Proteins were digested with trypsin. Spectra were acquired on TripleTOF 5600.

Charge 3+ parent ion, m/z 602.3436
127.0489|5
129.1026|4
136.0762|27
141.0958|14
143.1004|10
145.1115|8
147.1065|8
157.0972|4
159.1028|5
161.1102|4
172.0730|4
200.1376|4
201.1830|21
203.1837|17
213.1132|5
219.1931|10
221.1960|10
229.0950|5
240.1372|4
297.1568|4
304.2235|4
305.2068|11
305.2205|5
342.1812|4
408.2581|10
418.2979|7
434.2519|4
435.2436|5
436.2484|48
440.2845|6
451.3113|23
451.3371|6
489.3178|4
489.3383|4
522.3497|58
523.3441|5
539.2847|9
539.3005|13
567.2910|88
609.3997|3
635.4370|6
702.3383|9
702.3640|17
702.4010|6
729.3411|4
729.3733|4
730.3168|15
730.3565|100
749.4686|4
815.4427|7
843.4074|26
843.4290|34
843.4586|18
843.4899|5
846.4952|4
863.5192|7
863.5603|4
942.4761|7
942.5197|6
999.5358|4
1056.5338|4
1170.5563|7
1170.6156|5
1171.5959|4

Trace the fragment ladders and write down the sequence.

A neutral mass of 1804.009 Da follows from the precursor at m/z 602.3436 with charge 3+.

y ladder, read from the C-terminal end, beginning with water plus a proton (19.018):
y1 451.3113: +432.2935 = K(+304.21)
y2 522.3497: +71.0384 = A
y3 635.4370: +113.0873 = L/I
y4 749.4686: +114.0316 = N
y ion 863.5192: +114.0506 = possibly N, or G + G
From the final y ion to the whole peptide (MH+): 941.50 = an open gap

b-ion ladder, read starting at the N-terminus, from a single proton (1.007):
b1 436.2484: +435.2411 = M with the terminal +304.21
b2 567.2910: +131.0426 = M
b3 730.3565: +163.0655 = Y
b4 843.4290: +113.0725 = L/I
b ion 999.5358: +156.1068 = perhaps R, or G + V (order unknown)
b ion 1170.6156: +171.0798 = perhaps G + N (order unknown)
From the last b ion to the whole peptide (MH+ - H2O): 616.39 = an open gap

From b 843.4290, y 863.5192 and the neutral mass: 99.08 = V
From b 999.5358, y 863.5192 and the neutral mass: 57.03 = G
From b 999.5358, y 749.4686 and the neutral mass: 57.02 = G

Match: [iTRAQ8plex]-MMYIVGGNIAK[iTRAQ8plex], calculated mass 1804.020 Da. Caveat: nothing in these steps tells L from I.

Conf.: near certain, 99%
Identified fragments:
ion	m/z
b3+	730.3565
b2+	567.2910
y2+	522.3497
b1+	436.2484
b4+	843.4290
imm. Y	136.0762
y1+	451.3113
a3+	702.3640
a2+	539.3005
intact tag	305.2068
a1+	408.2581
a4+	815.4427
y6+	863.5192
y3+	635.4370
b5+	942.5197
b8+	1170.6156
GGN internal	229.0950
y2+ M+1	523.3441
b6+	999.5358
GN internal	172.0730
b7+	1056.5338
y6-NH3+	846.4952
y4+	749.4686
VG internal	157.0972
VG-CO internal	129.1026